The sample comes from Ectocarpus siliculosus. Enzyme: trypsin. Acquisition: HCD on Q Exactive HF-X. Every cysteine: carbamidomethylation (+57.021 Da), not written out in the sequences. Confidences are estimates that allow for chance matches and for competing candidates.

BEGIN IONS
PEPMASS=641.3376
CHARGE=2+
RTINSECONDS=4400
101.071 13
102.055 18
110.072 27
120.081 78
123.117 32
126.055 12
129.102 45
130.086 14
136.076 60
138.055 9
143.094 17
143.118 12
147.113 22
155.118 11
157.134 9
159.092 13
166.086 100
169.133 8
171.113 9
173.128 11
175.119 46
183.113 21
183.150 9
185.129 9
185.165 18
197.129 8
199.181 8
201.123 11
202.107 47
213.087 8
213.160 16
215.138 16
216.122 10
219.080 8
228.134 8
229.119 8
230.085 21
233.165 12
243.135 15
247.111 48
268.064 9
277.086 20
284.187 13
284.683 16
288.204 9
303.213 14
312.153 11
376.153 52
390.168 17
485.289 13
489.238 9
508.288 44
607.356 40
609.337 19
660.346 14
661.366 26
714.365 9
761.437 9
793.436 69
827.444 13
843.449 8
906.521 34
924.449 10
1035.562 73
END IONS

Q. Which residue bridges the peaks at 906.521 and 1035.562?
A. The step is 129.041; glutamate (E) has residue mass 129.043 and matches it.

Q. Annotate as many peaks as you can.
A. 175.119 is y1 +R, 288.204 is y2 +L, 508.288 is y4 +GY, 607.356 is y5 +V, 793.436 is y6 +W, 906.521 is y7 +L, 1035.562 is y8 +E, 247.111 is b2 +VM(+15.99), 376.153 is b3 +E, 489.238 is b4 +L, 183.113 is b2-64, 312.153 is b3-64, 609.337 is parent-64(2+), 390.168 is internal-M(+15.99)EL, 102.055 is E immonium, 136.076 is Y immonium, 159.092 is W immonium

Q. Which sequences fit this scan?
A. VM(+15.99)ELWVGYLR
Assignment confidence: 99%

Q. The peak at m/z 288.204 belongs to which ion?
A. That's y2 at m/z 288.204, in other words the last 2 residues (LR), charge 1+.